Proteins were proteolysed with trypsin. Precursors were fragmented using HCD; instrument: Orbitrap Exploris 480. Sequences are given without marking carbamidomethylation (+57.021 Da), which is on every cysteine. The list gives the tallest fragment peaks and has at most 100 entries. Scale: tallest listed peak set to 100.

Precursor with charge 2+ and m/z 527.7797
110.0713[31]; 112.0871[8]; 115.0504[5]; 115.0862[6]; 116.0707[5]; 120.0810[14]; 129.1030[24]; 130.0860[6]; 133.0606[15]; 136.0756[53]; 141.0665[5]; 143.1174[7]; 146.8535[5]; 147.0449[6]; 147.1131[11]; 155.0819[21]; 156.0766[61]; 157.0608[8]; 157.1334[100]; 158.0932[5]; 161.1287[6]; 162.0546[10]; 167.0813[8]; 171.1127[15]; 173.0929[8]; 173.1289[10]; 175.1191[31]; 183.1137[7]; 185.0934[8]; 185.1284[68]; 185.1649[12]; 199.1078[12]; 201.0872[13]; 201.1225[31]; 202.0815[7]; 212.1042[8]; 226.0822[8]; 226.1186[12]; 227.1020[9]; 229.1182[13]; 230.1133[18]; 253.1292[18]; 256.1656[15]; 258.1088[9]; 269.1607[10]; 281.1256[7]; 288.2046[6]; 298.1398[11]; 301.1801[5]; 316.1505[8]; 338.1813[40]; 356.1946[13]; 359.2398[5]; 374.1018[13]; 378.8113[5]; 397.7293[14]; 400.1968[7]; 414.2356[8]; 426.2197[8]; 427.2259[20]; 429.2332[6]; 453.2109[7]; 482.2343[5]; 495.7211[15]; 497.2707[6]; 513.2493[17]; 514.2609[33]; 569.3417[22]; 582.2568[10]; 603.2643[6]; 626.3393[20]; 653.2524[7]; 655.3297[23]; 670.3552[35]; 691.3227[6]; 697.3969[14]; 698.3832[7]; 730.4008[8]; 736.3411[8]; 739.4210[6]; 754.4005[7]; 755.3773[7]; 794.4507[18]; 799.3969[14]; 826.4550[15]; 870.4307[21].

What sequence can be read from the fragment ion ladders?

The precursor at m/z 527.7797, charge 2+, has a neutral mass of 1053.545 Da.

The y ions, taken from the C-terminus, build up from water plus a proton (19.018):
y1 156.0766: +137.0588 = H
y2 269.1607: +113.0841 = L/I
y3 356.1946: +87.0339 = S
y4 427.2259: +71.0313 = A
y5 514.2609: +87.0350 = S
y? 670.3552: +156.0943 = a gap (could be R, or G + V, in either order)
y? 799.3969: +129.0417 = E
y? 870.4307: +71.0338 = A
End of the y ladder to MH+: 184.12 = a gap (could be A + L/I, in either order)

The b ladder begins at 1.007 (a proton) and is read from the N-terminus:
b2 185.1284: +184.1211 = a gap (could be A + L/I, in either order)
b3 256.1656: +71.0372 = A

Together the steps give (184.1211 Da)AE(156.0943 Da)SASLH, with each open stretch written as its mass. Mass does not tell L from I, so L stands for either.

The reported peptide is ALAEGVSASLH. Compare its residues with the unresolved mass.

184.1211 = AL (calculated 184.121)
156.0943 = GV (calculated 156.090)
The whole peptide comes to 1053.545 Da, against 1053.545 measured.

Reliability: 99%
Fragment ions: imm. H at 110.07 | y1 at 156.08 | a2 at 157.13 | b2 at 185.13 | b3 at 256.17 | internal-AEG at 258.11 | y2 at 269.16 | y3-H2O at 338.18 | y3 at 356.19 | y8++ at 400.20 | y4 at 427.23 | y5 at 514.26 | y7 at 670.36 | y8 at 799.40 | y9 at 870.43